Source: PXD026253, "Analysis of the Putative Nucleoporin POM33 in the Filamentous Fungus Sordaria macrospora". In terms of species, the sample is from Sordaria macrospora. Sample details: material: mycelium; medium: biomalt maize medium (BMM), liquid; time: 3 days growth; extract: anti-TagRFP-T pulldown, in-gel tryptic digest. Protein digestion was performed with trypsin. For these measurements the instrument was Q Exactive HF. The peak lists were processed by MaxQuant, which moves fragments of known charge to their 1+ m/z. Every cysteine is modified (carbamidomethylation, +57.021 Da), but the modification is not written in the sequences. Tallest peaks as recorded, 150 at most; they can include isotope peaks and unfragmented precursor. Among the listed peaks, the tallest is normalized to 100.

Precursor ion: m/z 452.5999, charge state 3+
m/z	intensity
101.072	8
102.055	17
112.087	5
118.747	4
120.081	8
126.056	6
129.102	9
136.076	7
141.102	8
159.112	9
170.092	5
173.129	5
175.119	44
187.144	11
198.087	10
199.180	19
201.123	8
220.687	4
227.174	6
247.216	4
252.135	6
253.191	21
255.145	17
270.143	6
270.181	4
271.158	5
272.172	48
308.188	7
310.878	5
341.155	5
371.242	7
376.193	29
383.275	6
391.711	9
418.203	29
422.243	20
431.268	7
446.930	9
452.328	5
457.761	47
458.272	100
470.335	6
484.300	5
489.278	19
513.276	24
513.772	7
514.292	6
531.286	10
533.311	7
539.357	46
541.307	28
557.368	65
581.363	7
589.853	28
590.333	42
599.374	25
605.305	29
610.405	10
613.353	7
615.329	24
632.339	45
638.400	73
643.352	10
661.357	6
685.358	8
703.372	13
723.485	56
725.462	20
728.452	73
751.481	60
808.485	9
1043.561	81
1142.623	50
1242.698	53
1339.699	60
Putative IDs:
1. ILRPTGLM[Oxidation]SVPR: secure, 99%
Chemical formula: C59H106N18O16S
Calculated monoisotopic mass: 1354.7755 Da
Share of listed intensity explained: 36%
Backbone bonds with an ion: 9 of 11
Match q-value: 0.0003
From protein: AMP-dependent synthetase/ligase domain-containing protein (SMACR_02381, A0A8S8ZQL4)
Location: 339-350
Organism: Sordaria macrospora
Assignments:
m/z 175.119: y1
m/z 272.172: y2
m/z 371.242: y3
m/z 458.272: y4
m/z 605.305: y5
m/z 1242.698: y11
m/z 227.174: b2
m/z 383.275: b3
m/z 638.400: b6
m/z 751.481: b7
m/z 255.145: y2-NH3
m/z 541.307: y5-CH4SO
m/z 199.180: a2
m/z 610.405: a6
m/z 723.485: a7
m/z 431.268: p-CH4SO 3+
m/z 446.930: p-NH3 3+
m/z 112.087: Imm-R-NH3